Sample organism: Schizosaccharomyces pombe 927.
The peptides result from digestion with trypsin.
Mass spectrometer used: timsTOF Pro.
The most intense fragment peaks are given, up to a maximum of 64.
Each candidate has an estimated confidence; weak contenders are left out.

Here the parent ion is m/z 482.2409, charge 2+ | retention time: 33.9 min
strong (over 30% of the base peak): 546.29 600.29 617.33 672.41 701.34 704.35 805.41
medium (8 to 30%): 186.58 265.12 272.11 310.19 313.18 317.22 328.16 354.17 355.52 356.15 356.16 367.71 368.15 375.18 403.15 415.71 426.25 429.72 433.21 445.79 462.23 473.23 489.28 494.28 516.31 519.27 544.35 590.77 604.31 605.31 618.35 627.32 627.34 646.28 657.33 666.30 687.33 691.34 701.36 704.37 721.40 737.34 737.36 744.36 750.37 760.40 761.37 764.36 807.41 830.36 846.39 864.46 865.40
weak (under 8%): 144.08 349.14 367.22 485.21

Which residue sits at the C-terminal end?
That is arginine (R).

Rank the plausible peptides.
SATSALEER - very strong, 99%

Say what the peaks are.
617.33: y5, 704.35: y6, 546.29: y4, 805.41: y7, 687.33: y6-NH3, 429.72: y8-H2O²⁺

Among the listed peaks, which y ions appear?
y4, y5, y6 and y7.